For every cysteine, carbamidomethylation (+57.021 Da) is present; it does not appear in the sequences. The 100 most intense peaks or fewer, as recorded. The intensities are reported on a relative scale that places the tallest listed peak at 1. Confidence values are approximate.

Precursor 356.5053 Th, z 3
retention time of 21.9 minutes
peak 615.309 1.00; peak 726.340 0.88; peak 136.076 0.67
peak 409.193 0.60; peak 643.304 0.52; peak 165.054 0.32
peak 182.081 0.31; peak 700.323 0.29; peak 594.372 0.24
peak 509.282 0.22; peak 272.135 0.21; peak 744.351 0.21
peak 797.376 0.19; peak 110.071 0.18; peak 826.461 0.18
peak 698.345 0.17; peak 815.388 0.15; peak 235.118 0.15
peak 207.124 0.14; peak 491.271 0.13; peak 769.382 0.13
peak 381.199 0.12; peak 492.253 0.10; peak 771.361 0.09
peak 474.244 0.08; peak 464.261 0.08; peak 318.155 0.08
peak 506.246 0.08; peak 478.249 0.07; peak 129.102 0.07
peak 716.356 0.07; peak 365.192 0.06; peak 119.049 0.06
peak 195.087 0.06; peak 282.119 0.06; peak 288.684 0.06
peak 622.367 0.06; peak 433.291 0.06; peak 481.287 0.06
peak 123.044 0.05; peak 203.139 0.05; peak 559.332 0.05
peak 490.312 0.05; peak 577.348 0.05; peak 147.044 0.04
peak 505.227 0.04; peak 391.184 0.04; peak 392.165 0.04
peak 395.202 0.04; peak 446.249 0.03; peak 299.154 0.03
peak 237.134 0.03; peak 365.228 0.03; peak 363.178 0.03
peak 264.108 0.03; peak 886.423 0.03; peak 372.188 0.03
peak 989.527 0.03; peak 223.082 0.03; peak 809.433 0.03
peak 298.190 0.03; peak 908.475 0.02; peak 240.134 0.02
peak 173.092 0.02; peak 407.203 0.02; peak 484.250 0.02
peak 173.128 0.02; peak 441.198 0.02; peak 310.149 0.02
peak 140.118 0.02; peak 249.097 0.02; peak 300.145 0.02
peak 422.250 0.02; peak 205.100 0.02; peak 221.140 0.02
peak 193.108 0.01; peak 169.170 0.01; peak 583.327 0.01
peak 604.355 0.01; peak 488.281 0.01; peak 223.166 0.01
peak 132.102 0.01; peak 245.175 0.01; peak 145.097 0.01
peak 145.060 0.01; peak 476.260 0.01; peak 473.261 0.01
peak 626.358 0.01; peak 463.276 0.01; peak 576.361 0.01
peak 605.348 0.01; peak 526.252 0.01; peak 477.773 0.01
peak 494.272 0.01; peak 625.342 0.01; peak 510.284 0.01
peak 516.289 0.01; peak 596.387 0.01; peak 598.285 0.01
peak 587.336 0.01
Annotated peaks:
- 110.071: immonium H
- 136.076: immonium Y
- 145.097: int. TA-CO
- 173.092: int. TA
- 182.081: y1
- 205.100: b3++
- 207.124: int. HP-CO
- 235.118: int. HP
- 272.135: b2
- 310.149: int. HTA
- 381.199: a3
- 391.184: b3-H2O
- 392.165: b3-NH3
- 407.203: int. PHTA
- 409.193: b3
- 478.249: a4
- 506.246: b4
- 615.309: a5
- 643.304: b5
- 716.356: a6
- 726.340: b6-H2O
- 744.351: b6
- 797.376: b7-H2O
- 815.388: b7
- 886.423: b8
Suggested sequence: RDHPHTAAY, 0.99
Chemical formula: C46H66N16O14
Precursor mass error: -0.3 ppm
Matched intensity: 60%
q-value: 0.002
Protein: Putative peptidyl-tRNA hydrolase PTRHD1 (PTRHD1, Q6GMV3)
Order not fixed by the main ion series: R1-D2

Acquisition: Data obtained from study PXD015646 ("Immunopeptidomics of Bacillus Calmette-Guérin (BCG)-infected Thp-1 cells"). Protease treatment was omitted before the peptides were measured. Measurements were performed with Orbitrap Fusion Lumos as the instrument.